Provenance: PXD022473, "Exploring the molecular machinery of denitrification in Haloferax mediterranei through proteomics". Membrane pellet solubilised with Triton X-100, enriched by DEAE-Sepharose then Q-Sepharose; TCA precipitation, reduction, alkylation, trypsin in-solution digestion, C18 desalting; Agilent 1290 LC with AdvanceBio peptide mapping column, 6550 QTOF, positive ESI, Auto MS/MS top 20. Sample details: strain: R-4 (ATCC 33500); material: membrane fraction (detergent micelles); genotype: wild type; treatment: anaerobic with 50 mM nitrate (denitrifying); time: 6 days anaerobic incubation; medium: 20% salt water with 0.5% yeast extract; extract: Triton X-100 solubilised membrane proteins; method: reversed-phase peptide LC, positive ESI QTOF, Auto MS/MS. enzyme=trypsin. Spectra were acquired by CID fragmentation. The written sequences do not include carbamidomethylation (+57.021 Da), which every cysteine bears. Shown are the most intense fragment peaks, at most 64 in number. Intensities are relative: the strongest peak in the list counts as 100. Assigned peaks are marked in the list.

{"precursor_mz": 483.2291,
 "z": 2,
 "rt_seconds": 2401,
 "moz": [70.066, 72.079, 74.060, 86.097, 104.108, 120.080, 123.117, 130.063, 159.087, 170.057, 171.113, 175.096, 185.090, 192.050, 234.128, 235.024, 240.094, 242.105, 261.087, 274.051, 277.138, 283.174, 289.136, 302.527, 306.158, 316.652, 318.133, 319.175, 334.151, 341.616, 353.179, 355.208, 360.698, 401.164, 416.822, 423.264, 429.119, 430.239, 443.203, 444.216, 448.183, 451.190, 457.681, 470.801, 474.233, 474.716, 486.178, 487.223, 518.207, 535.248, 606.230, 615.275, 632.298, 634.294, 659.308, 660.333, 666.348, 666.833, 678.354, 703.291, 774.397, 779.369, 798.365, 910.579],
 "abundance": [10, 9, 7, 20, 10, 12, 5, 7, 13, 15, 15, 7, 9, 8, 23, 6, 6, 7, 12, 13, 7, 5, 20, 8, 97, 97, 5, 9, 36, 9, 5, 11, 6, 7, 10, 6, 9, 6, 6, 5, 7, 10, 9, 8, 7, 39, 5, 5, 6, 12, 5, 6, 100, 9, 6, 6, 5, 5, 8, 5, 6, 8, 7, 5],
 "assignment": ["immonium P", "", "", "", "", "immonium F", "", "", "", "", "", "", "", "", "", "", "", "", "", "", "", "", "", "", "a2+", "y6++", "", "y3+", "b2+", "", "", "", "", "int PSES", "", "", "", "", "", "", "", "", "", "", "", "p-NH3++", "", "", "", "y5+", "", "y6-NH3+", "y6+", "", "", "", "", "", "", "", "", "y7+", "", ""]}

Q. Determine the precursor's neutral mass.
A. In daltons, 964.444, from (m/z − 1.00728) × 2.

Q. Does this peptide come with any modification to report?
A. None.

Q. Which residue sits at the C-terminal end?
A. Arginine [R].

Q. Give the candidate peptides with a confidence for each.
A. WFPSESGR
Estimated confidence: 90%